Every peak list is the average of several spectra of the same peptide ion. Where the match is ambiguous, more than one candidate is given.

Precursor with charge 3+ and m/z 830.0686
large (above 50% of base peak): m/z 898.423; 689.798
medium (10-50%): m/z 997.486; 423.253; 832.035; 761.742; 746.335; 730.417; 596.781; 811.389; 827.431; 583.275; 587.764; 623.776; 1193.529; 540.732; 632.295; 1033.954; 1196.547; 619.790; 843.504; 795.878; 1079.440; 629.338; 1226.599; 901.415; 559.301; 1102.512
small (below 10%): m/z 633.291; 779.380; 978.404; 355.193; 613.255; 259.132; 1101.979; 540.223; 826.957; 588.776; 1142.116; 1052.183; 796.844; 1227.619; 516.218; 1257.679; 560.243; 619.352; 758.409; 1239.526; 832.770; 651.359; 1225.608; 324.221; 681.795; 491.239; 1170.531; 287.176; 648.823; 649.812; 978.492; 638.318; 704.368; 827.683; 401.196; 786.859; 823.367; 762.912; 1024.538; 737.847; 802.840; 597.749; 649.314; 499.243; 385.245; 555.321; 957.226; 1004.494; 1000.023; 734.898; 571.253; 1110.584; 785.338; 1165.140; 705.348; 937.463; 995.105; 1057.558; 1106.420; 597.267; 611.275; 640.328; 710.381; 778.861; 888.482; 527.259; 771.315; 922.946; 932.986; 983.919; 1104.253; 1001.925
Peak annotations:
- int(TLAD), 401.20
- y3, 423.25
- y8 2+, 499.24
- b10 2+, 540.22
- b11-H2O 2+, 587.76
- b11 2+, 596.78
- b12-NH3 2+, 623.78
- b12 2+, 632.30
- y11-NH3 2+, 640.33
- y11 2+, 648.82
- y11 2+ isotope, 649.31
- y11 2+ 2nd isotope, 649.81
- y5, 651.36
- b13 2+, 689.80
- y12 2+, 705.35
- b14-NH3 2+, 737.85
- b14 2+, 746.34
- b15-H2O 2+, 786.86
- b15 2+, 795.88
- y6, 811.39
- y7, 898.42
- b9, 978.40
- b18 2+, 983.92
- y8, 997.49
- b10, 1079.44
- y9, 1110.58
- y10, 1225.61
- y10 isotope, 1226.60
- y10 2nd isotope, 1227.62
What it could be:
- VSNDKDGDFTLADLVSC(cam)EVYLK | confident
Mods: carbamidomethylation on C17 | Chemical formula: C108H170N26O39S | Matched intensity: 42% | Bonds covered: 11 of 21

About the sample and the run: In terms of species, the sample is from Zea mays. These are CID spectra.